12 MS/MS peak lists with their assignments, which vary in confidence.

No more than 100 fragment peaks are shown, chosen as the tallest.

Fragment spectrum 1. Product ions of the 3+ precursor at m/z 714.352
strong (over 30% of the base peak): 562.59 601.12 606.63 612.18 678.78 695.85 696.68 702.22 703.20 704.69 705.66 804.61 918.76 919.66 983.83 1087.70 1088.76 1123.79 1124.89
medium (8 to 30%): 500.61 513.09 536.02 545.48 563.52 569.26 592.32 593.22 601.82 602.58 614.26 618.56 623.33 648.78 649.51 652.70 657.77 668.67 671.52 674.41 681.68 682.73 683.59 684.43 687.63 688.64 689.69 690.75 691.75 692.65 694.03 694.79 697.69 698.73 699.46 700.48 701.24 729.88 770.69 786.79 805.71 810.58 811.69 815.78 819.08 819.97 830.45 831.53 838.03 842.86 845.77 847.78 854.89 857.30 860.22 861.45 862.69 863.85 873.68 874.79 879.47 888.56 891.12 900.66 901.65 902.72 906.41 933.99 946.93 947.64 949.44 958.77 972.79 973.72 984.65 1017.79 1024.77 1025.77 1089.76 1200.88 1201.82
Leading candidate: unassigned

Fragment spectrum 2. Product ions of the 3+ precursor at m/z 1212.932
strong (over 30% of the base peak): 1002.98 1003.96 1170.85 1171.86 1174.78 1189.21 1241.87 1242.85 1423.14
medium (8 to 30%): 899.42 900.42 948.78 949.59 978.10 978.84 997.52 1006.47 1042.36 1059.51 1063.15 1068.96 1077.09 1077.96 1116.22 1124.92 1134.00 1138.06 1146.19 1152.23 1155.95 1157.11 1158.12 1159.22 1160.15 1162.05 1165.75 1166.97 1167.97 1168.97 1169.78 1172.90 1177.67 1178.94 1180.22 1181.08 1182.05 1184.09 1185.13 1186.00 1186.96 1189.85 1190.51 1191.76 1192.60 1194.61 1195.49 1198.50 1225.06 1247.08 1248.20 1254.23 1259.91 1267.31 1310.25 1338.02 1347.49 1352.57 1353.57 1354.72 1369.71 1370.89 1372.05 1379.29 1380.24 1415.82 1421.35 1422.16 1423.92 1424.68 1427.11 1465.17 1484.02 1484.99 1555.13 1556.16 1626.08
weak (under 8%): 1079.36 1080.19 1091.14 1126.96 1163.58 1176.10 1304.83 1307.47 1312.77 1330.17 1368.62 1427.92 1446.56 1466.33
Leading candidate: QAHSNITFSTATPLQWGAVAALEAPESYYQDLR at M+1 - 45% / QAHSN[Deamidated]ITFSTATPLQWGAVAALEAPESYYQDLR - 10% / QAHSNITFSTATPLQ[Deamidated]WGAVAALEAPESYYQDLR - 5% / Q[Deamidated]AHSNITFSTATPLQWGAVAALEAPESYYQDLR - 5%
Deamidation and a 13C precursor both add about 1 Da.
Fragment matches under the best match:
  1170.85 y9
  1171.86 y9 isotope
  1241.87 y10
  1242.85 y10 isotope
  1189.21 y21++
  1198.50 b23++
  1370.89 y11
  1372.05 y11 isotope
  1134.00 b22++
  1259.91 b12
  1006.47 b19++
  1626.08 y14
  1484.02 y12
  1555.13 y13
  1556.16 y13 isotope
  1484.99 y12 isotope

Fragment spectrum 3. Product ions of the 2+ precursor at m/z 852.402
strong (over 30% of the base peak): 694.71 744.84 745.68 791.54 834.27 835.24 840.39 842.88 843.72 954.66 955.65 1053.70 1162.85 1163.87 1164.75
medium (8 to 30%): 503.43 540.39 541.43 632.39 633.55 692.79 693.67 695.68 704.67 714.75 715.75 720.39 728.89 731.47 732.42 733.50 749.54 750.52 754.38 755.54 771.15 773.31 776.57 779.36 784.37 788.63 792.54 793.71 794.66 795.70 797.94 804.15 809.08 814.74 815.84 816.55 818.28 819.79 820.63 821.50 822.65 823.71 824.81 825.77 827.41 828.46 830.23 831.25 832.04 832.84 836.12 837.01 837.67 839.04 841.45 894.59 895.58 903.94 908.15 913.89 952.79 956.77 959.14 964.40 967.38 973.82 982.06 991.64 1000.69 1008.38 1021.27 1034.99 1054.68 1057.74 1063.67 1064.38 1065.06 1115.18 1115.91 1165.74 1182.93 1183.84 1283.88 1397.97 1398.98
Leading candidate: TGFNTEVYSATEIDR at M+1 - 99%
Theoretical neutral mass: 1701.7846 Da
Explained intensity: 24%
From protein: 3-isopropylmalate dehydrogenase (SELMODRAFT_111515, D8S8Y1)
Taxon: Selaginella moellendorffii
Fragment matches:
  954.66 y8
  955.65 y8 isotope
  791.54 y7
  1053.70 y9
  842.88 parent-H2O++
  1054.68 y9 isotope
  792.54 y7 isotope
  749.54 b7
  632.39 b6-H2O
  895.58 b8-NH3
  1283.88 y11
  704.67 y6
  731.47 b7-H2O
  1397.97 y12
  750.52 b7 isotope
  894.59 b8-H2O
  1398.98 y12 isotope
  503.43 b5-H2O

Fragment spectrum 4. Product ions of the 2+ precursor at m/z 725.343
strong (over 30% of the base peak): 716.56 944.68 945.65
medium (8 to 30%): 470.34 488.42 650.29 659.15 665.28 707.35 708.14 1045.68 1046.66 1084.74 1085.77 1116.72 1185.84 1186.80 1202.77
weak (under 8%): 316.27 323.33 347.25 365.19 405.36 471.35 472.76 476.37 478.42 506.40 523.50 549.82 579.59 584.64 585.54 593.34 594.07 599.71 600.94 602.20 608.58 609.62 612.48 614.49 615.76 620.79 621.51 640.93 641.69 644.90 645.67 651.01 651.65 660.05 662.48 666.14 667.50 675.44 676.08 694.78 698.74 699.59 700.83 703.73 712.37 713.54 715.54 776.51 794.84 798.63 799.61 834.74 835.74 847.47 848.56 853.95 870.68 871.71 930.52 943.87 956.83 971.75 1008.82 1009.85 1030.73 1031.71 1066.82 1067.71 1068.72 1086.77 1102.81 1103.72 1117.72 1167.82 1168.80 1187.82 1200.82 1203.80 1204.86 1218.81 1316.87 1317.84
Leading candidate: FSVATPANWEN[Deamidated]GR - 98%
Theoretical neutral mass: 1448.6684 Da
Explained intensity: 44%
Fragment matches:
  944.68 y8
  716.56 parent-H2O++
  945.65 y8 isotope
  1045.68 y9
  1116.72 y10
  488.42 b5-H2O
  1046.66 y9 isotope
  506.40 b5
  1117.72 y10 isotope
  662.48 y5
  776.51 y6
  316.27 b3-H2O
  1103.72 b10
  405.36 b4
  847.47 y7
  347.25 y3
  478.42 a5
  476.37 y4
  1218.81 b11
  848.56 y7 isotope

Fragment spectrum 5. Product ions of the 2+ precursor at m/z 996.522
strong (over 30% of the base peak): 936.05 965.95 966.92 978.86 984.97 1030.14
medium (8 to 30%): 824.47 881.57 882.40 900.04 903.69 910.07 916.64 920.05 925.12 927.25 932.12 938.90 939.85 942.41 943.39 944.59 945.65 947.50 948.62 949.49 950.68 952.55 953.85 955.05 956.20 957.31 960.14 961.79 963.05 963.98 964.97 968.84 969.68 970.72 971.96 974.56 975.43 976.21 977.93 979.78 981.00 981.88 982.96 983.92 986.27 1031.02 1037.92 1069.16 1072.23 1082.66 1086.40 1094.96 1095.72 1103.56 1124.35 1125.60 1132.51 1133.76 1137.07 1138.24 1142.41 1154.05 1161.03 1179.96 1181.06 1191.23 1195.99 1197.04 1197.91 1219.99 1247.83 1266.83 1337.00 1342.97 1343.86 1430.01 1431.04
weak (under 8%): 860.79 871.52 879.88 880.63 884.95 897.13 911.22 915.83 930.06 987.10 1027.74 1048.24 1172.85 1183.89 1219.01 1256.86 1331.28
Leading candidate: SVIYVSFGSVANASPDHIK at M+1 - 45%
Fragment matches:
  1430.01 y14
  1431.04 y14 isotope
  1342.97 y13
  881.57 y8
  1343.86 y13 isotope

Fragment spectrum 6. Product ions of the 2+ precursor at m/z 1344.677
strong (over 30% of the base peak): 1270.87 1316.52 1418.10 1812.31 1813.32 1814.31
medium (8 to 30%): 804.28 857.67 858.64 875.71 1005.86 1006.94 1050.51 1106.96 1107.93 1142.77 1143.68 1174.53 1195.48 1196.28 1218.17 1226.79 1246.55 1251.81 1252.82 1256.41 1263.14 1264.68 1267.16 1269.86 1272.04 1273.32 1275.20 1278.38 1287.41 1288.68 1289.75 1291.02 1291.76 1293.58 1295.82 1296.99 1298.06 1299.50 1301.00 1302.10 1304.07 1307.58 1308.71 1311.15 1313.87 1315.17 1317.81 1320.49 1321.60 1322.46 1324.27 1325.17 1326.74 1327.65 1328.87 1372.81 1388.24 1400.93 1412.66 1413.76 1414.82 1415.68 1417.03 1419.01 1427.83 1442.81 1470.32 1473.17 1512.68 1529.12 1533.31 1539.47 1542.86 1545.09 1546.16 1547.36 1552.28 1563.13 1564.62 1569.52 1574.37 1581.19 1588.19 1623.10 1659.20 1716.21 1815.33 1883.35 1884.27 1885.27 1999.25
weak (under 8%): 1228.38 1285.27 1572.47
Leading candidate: TMELLTDAPGLQFYTGNFLVAEAGK at M+2 - 35% / TMELLTDAPGLQ[Deamidated]FYTGNFLVAEAGK at M+1 - 25% / TMELLTDAPGLQFYTGN[Deamidated]FLVAEAGK at M+1 - 10%
Deamidation and a 13C precursor both add about 1 Da.
Fragment matches under the best match:
  1813.32 y17 isotope
  1812.31 y17
  1418.10 b13
  1270.87 b12
  1417.03 y13
  1546.16 y14 isotope
  1106.96 y11
  1545.09 y14
  1269.86 y12
  1419.01 b13 isotope
  1107.93 y11 isotope
  1272.04 b12 isotope
  1883.35 y18
  857.67 b8-H2O
  1563.13 b14-H2O
  1400.93 b13-NH3
  1050.51 y20++
  875.71 b8
  1005.86 y10
  1581.19 b14
  858.64 b8-H2O isotope
  1293.58 y24++
  1142.77 b11

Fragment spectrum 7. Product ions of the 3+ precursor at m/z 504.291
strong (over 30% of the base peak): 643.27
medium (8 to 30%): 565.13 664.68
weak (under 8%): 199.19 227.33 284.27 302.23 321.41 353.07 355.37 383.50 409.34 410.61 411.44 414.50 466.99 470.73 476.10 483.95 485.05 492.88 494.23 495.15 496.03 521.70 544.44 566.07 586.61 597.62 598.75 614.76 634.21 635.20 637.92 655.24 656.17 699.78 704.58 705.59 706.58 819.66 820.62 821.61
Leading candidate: IIGVSVDAN[Deamidated]GKPALR - 90%
Theoretical neutral mass: 1509.8515 Da
Explained intensity: 55%
From protein: Glycine cleavage system P protein (SELMODRAFT_159459, D8SYG9)
Taxon: Selaginella moellendorffii
Fragment matches:
  643.27 y13++
  565.13 y11++
  227.33 b2
  199.19 a2

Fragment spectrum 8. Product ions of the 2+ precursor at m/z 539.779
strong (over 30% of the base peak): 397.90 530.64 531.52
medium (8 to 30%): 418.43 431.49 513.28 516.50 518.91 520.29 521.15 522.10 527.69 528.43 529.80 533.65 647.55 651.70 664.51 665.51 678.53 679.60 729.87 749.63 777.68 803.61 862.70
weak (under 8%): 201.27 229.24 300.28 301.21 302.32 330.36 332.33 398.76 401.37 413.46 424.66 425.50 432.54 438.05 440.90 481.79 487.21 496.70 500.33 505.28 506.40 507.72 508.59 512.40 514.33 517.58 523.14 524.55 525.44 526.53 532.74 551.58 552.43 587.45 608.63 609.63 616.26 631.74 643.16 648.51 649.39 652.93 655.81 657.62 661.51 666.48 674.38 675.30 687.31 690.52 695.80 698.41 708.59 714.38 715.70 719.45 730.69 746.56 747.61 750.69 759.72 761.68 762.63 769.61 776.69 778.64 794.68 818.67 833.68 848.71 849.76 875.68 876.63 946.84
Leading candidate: MAEVMEVLR at M+1 - 25% / TDLAFLNER - 15%
More than one peptide fits the precursor and some of the fragments.
Fragment matches under the best match:
  530.64 parent-H2O++
  516.50 y4
  647.55 y5
  431.49 b4
  746.56 y6
  332.33 b3
  517.58 y4 isotope
  432.54 b4 isotope

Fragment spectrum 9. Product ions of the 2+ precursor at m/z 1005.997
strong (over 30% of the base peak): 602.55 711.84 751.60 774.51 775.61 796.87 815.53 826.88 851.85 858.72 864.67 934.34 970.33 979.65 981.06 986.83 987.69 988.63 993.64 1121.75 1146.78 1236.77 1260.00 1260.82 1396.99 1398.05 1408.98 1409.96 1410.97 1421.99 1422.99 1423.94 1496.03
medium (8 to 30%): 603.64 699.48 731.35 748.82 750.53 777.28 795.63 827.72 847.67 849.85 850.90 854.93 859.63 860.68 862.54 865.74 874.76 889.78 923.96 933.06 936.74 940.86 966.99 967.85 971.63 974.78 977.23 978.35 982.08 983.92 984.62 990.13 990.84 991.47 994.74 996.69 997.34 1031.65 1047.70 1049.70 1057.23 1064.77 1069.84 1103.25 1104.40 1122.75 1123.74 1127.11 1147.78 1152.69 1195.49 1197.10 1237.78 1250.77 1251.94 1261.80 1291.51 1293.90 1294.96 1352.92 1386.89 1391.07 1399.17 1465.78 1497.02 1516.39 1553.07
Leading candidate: GSVDGVVHLEQDGDGPTTVK at M+1 - 95%
Theoretical neutral mass: 2008.9702 Da
Explained intensity: 31%
From protein: Superoxide dismutase [Cu-Zn] (SELMODRAFT_227735, D8R9M4)
Taxon: Selaginella moellendorffii
Fragment matches:
  826.88 y16++
  1396.99 y13
  993.64 b10
  1398.05 y13 isotope
  602.55 y6
  1121.75 b11
  1146.78 y11
  864.67 b9
  774.51 y8
  1236.77 b12
  1496.03 y14
  751.60 b8
  1497.02 y14 isotope
  1147.78 y11 isotope
  994.74 b10 isotope
  1122.75 b11 isotope
  865.74 b9 isotope
  996.69 parent-H2O++
  1465.78 b15
  977.23 y19++
  603.64 y6 isotope
  1237.78 b12 isotope

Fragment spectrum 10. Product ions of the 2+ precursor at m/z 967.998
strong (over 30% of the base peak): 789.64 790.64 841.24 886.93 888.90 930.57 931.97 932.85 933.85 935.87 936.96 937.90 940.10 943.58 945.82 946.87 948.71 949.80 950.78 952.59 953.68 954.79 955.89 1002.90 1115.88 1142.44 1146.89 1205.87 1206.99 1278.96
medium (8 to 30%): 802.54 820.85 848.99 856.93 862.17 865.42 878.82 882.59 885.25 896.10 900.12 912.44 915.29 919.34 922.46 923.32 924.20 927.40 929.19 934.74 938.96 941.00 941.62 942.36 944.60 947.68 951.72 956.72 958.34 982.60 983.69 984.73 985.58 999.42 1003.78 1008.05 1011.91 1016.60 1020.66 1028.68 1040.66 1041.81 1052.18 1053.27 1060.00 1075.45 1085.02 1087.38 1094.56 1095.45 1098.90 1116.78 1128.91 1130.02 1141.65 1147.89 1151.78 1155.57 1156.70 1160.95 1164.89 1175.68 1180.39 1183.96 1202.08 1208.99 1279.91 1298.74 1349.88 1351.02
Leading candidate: LSADQAAYINVPVEGPYK - 30%
Fragment matches:
  1002.90 y9
  789.64 y7
  1146.89 b11
  790.64 y7 isotope
  1115.88 y10
  1278.96 y11
  888.90 y8
  1349.88 y12
  1003.78 y9 isotope
  1147.89 b11 isotope
  1351.02 y12 isotope
  1279.91 y11 isotope
  1116.78 y10 isotope
  820.85 b8

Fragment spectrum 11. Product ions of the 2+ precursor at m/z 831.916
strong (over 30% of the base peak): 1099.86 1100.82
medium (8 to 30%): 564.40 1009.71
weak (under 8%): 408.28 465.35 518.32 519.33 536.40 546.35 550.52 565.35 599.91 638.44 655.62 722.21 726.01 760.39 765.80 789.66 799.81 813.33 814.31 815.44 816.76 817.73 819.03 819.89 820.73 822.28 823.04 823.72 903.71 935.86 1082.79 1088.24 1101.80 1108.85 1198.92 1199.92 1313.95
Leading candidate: GYEDVPVNDETALLK - 90%
Theoretical neutral mass: 1661.8148 Da
Explained intensity: 78%
Fragment matches:
  1099.86 y10
  1100.82 y10 isotope
  564.40 b5
  536.40 a5
  546.35 b5-H2O
  565.35 b5 isotope
  465.35 b4
  1198.92 y11
  1313.95 y12
  903.71 y8
  1199.92 y11 isotope

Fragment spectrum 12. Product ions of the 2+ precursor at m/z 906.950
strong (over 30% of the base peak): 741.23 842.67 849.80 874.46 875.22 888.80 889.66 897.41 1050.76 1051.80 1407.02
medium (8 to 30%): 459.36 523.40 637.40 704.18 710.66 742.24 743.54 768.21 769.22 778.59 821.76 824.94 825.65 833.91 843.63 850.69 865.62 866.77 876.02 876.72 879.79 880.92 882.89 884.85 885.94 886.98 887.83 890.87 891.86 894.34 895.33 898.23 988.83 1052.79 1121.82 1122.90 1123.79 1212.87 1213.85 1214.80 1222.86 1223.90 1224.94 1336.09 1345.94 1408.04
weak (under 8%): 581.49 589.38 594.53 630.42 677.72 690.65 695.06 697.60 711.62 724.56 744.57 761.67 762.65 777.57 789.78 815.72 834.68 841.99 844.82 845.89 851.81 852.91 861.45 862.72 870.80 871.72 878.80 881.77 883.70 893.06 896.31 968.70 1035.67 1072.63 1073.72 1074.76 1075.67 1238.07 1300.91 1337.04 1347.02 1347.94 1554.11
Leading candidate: M[Oxidation]EAGALTAPGWIQNAHK at M+2 - 95%
Theoretical neutral mass: 1809.8832 Da
Explained intensity: 24%
From protein: Cupin type-1 domain-containing protein (SELMODRAFT_159799, D8SZZ4)
Taxon: Selaginella moellendorffii
Fragment matches:
  1050.76 y9
  1407.02 y13
  897.41 parent-H2O++
  1051.80 y9 isotope
  704.18 y13++
  1408.04 y13 isotope
  768.21 y15++
  1121.82 y10
  710.66 y6
  1122.90 y10 isotope
  1222.86 y11
  1214.80 b12
  743.54 b8-H2O
  589.38 b6
  690.65 b7
  711.62 y6 isotope
  1073.72 a11
  761.67 b8

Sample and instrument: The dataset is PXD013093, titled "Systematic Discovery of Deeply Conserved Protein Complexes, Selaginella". In terms of species, the sample is from Selaginella moellendorffii. The peptides result from digestion with trypsin. MS instrument: Orbitrap Fusion Lumos. Low-resolution MS/MS; allow 0.5 m/z on fragment masses.